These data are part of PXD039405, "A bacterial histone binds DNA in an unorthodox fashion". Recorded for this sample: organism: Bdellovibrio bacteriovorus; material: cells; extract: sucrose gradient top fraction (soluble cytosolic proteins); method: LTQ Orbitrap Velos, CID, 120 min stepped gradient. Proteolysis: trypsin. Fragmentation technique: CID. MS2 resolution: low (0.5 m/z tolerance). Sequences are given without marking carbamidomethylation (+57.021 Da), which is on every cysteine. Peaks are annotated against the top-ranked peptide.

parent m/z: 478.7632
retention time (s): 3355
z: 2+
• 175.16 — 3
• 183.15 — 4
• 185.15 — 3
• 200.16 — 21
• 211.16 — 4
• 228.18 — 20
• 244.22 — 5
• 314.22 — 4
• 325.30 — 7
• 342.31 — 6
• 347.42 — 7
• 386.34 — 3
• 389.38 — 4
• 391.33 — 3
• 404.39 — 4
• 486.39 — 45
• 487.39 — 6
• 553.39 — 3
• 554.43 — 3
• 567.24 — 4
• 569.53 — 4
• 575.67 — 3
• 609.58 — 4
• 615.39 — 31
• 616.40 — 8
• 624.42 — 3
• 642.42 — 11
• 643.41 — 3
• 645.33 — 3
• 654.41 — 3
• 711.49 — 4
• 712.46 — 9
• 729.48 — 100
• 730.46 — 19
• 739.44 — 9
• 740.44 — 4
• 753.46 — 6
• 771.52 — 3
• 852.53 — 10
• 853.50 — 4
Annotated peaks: y1 at 175.16, a2 at 200.16, b2-NH3 at 211.16, b2 at 228.18, a3 at 314.22, b3-NH3 at 325.30, b3 at 342.31, y3 at 389.38, y4 at 486.39, y4 isotope at 487.39, y5 at 615.39, y5 isotope at 616.40, y6-H2O at 711.49, y6-NH3 at 712.46, y6 at 729.48, y6 isotope at 730.46
Sequence: NLNEPTLR
Probability: 98%
Mods: none
Mass error: +3.3 ppm
Protein: Uncharacterized protein (Bd1096, Q6MNY0)
Location: 113-120
Protein's organism: Bdellovibrio bacteriovorus